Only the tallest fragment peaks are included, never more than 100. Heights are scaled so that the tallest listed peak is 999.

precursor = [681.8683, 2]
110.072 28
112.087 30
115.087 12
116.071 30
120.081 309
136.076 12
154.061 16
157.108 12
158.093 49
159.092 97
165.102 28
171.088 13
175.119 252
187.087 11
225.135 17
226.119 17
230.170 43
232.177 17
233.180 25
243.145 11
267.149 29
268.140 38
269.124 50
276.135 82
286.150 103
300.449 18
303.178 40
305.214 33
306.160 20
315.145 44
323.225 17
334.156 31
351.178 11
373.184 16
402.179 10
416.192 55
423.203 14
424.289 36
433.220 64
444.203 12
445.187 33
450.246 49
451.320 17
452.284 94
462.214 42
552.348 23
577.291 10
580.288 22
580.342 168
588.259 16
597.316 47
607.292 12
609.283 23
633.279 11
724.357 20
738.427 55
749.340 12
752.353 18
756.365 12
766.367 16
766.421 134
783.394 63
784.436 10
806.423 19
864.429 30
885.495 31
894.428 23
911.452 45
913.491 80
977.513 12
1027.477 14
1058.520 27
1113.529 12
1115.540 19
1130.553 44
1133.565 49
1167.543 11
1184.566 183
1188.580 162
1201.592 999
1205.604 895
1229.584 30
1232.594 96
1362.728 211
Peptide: [+304.2071]-FQWFFQR, near certain
Mods: a TMTpro tag on the N-terminus
Chemical formula: C62[13C]7H92N14[15N]2O13
Explained intensity: 38%
Precursor neutral mass: 1361.722 Da
Order not fixed by the main ion series: none
Ions assigned: y1 175.119 | y2 303.178 | y3 450.246 | y4 597.316 | y5 783.394 | y6 911.452 | b1 452.284 | b2 580.342 | b3 766.421 | b4 913.491 | y1-H2O 157.108 | y1-NH3 158.093 | y2-NH3 286.150 | y3-NH3 433.220 | y4-NH3 580.288 | y5-NH3 766.367 | y6-NH3 894.428 | a1 424.289 | a2 552.348 | a3 738.427 | a4 885.495 | precursor 1362.728 | internal FFQ 423.203 | internal QWF 462.214 | internal QWFF 609.283 | imm. R-NH3 112.087 | imm. F 120.081 | imm. W 159.092 | cleaved tag 305.214

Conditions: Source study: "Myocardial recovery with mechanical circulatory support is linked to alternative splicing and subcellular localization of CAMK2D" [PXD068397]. The sample is from Homo sapiens. Digestion protease: trypsin. Instrument for these spectra: Q Exactive HF-X. These are deconvoluted peaks, so an ion of higher charge, the precursor included, can appear at its 1+ m/z.